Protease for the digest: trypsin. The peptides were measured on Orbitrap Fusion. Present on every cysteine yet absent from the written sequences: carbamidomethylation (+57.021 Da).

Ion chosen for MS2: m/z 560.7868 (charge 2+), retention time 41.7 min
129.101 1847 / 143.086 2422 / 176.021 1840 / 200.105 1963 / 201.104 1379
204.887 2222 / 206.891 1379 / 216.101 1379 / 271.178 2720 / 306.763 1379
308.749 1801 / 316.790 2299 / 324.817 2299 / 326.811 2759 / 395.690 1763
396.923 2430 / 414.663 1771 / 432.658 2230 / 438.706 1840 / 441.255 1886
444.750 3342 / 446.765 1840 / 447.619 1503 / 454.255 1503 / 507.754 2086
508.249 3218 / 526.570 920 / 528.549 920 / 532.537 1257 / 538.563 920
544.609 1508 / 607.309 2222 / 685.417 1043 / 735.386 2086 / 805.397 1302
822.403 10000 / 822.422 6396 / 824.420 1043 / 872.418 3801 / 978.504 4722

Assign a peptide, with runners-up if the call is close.
AAGVSQVAFDR
Confidence: 0.99
Also possible: none

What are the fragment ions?
b3 at 200.11; y4 at 508.25; y5 at 607.31; y6 at 735.39; y7-NH3 at 805.40; y7 at 822.40; y9 at 978.50

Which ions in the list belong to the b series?
b3.